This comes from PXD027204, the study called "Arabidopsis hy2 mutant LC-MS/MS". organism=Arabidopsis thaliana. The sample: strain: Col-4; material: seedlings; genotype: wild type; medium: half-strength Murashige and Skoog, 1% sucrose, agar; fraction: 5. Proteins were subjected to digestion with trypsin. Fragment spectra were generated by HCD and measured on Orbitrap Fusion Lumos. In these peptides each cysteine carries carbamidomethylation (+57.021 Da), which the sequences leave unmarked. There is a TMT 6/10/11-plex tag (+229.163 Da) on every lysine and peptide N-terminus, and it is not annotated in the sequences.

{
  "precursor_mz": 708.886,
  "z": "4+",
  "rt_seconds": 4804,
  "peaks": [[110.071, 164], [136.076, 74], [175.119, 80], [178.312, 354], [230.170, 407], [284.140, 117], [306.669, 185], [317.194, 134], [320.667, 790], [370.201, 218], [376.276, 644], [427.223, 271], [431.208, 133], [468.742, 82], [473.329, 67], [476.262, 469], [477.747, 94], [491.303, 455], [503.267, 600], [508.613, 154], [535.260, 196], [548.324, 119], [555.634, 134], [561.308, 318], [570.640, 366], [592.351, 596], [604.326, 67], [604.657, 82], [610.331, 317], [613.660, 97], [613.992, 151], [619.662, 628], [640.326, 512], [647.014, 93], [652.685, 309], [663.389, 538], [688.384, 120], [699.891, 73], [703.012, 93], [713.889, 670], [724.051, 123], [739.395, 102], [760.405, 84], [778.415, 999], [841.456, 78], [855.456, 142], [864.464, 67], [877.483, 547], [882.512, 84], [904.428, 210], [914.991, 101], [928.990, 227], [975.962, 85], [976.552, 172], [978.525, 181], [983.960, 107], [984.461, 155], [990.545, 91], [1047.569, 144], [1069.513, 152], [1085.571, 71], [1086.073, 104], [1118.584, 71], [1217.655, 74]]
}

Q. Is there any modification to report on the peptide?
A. No, none to report.

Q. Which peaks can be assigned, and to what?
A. 110.071 is Imm-H, 230.170 is intact tag, 284.140 is internal-PW, 320.667 is b4++, 370.201 is b5++, 376.276 is y1, 427.223 is b6++, 431.208 is internal-PWF, 468.742 is b7-H2O++, 476.262 is b9+++, 477.747 is b7++, 491.303 is y2, 503.267 is b3, 508.613 is b10+++, 535.260 is b8++, 570.640 is b11+++, 592.351 is y3, 619.662 is b12+++, 640.326 is b4, 652.685 is b13+++, 663.389 is y4, 688.384 is internal-NTDK, 713.889 is b9++, 724.051 is b15+++, 739.395 is b5, 760.405 is y5-H2O, 778.415 is y5, 855.456 is b11++, 877.483 is y6, 882.512 is y11++, 928.990 is b12++, 976.552 is y7, 978.525 is b13++, 990.545 is y13++, 1047.569 is y14++, 1069.513 is b8, 1085.571 is b15++, 1086.073 is b15++ 13C

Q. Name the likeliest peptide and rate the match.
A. ASDHVNTDKPWFVVDATDK [very high]

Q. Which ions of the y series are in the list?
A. y1, y2, y3, y4, y5, y6, y7, y11, y13 and y14.

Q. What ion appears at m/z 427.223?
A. The ion b6++ gives the peak at m/z 427.223; it corresponds to the first 6 residues (ASDHVN), charge 2+.

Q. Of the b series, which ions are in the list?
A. b3, b4, b5, b6, b7, b8, b9, b10, b11, b12, b13 and b15.